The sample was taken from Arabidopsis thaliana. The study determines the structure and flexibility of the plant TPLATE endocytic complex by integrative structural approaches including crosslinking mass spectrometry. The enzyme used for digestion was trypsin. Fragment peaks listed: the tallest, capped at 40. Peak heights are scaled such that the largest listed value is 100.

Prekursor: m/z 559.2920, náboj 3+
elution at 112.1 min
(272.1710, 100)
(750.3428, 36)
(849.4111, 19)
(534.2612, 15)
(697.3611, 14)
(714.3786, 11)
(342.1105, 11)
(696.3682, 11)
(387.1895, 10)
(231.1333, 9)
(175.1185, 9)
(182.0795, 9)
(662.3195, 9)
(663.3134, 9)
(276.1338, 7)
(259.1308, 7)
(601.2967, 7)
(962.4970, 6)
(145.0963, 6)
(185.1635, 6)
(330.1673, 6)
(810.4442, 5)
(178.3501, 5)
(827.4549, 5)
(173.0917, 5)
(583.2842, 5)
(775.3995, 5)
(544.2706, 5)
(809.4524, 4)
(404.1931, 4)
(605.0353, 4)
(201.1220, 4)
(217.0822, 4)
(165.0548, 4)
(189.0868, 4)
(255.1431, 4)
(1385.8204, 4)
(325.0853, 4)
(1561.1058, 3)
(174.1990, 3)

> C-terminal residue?
The residue is arginine (R).

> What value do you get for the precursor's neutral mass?
The expression (m/z − 1.00728) × 3 evaluates to 1674.854 Da.

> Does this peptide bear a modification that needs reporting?
The answer is no.

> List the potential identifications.
ATGTNVGIIVSEFDPR (0.99)

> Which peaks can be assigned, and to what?
175.12 y1, 272.17 y2, 534.26 y4, 663.31 y5, 750.34 y6, 849.41 y7, 962.50 y8, 173.09 b2, 544.27 b6, 601.30 b7, 714.38 b8, 827.45 b9, 255.14 y2-17, 583.28 b7-18, 696.37 b8-18, 697.36 b8-17, 809.45 b9-18, 810.44 b9-17, 145.10 a2, 189.09 int SE-28, 217.08 int SE